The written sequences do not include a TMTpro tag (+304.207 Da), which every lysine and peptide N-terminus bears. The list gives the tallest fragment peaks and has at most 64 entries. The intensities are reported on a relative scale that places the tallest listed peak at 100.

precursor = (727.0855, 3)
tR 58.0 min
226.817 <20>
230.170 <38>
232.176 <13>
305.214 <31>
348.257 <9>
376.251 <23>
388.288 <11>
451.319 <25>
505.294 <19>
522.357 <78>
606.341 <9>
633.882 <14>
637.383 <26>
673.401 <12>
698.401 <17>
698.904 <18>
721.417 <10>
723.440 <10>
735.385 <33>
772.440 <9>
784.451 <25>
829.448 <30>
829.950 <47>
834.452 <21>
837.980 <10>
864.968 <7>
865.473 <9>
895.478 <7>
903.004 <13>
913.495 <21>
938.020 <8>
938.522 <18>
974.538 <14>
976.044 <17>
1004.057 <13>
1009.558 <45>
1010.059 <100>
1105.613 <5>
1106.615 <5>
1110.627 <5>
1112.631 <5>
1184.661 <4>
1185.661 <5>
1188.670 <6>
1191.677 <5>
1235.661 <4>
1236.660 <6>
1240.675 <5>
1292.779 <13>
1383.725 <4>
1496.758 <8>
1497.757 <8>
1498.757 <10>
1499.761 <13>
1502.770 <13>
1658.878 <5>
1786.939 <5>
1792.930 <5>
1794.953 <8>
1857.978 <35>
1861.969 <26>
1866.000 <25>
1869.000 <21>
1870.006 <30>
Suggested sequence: AETEVKEFDAK
Estimated confidence: 99%
Molecular formula: C79[13C]21H162N16[15N]6O30
Calculated monoisotopic mass: 2178.2354 Da
Bond coverage: 10 of 10
Protein match: Putative membrane protein (yvqG, Q6MHB4)
Residues: 24-34
Species: Bdellovibrio bacteriovorus
Observed mass: 2178.235 Da
Cleavage: one end was not made by the enzyme
Residues whose order the peaks leave open: none
Marked peaks: 305.21 [intact tag], 348.26 [a(1)], 376.25 [b(1)], 451.32 [y(1)], 505.29 [b(2)], 522.36 [y(2)], 606.34 [b(3)], 633.88 [b(6) 2+], 637.38 [y(3)], 673.40 [y(6) 2+], 698.40 [b(7) 2+], 698.90 [b(7) 2+ M+1], 735.39 [b(4)], 784.45 [y(4)], 829.45 [b(9) 2+], 829.95 [b(9) 2+ M+1], 834.45 [b(5)], 837.98 [y(9) 2+], 864.97 [b(10) 2+], 865.47 [b(10) 2+ M+1], 895.48 [y(5)-H2O], 913.50 [y(5)]

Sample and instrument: The digest was prepared with trypsin. Run on Orbitrap Fusion Lumos.